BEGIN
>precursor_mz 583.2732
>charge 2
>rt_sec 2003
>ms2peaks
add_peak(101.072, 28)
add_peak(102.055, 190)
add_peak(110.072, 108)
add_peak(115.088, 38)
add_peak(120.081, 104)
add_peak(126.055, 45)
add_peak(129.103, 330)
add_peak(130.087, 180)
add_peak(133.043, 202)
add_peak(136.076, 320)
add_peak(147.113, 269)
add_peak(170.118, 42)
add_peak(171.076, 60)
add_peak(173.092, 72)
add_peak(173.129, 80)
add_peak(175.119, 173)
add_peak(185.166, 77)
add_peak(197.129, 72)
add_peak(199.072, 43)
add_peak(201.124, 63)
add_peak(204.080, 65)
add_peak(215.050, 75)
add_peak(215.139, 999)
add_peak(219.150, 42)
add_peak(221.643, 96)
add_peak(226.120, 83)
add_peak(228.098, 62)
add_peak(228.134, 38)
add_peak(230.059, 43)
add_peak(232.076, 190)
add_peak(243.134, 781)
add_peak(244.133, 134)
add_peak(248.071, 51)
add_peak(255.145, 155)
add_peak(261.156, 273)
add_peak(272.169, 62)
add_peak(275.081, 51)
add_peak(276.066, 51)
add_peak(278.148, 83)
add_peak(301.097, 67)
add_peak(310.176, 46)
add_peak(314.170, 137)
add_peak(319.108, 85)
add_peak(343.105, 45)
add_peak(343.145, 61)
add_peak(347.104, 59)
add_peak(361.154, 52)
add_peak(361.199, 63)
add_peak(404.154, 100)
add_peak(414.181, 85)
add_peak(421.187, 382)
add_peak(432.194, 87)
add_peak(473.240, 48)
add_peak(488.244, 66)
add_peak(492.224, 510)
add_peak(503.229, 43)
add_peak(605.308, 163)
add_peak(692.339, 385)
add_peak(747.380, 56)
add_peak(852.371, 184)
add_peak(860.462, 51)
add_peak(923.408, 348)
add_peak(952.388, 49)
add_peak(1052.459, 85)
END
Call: LEAC[+57.0215]SIAC[+57.0215]NK
Conf.: 99%
Other candidates: nothing close
Mods: carbamidomethylation on C4 and carbamidomethylation on C8
Molecular formula: C46H80N14O17S2
Intensity explained: 69%
Bond coverage: 9 of 9
Taxon: Homo sapiens
Residues the ladder does not order: none
What each peak is:
147.11 → y1
261.16 → y2
421.19 → y3
492.22 → y4
605.31 → y5
692.34 → y6
852.37 → y7
923.41 → y8
1052.46 → y9
243.13 → b2
314.17 → b3
129.10 → y1-18
130.09 → y1-17
215.14 → a2
173.13 → internal-SI-28
201.12 → internal-SI
204.08 → internal-AC[+57.0215]-28
230.06 → internal-C[+57.0215]S-18
232.08 → internal-AC[+57.0215]
248.07 → internal-C[+57.0215]S
275.08 → internal-C[+57.0215]N
301.10 → internal-AC[+57.0215]S-18
319.11 → internal-AC[+57.0215]S
343.15 → internal-C[+57.0215]SI-18
361.15 → internal-C[+57.0215]SI
432.19 → internal-AC[+57.0215]SI
102.06 → imm. E
133.04 → imm. C(cam)

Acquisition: The origin of the sample is Homo sapiens. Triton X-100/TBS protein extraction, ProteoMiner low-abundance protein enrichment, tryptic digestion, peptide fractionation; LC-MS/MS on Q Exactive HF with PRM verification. Experimental condition: material: liver tissue; method: LC-MS/MS, Q Exactive HF. Fragmentation = HCD.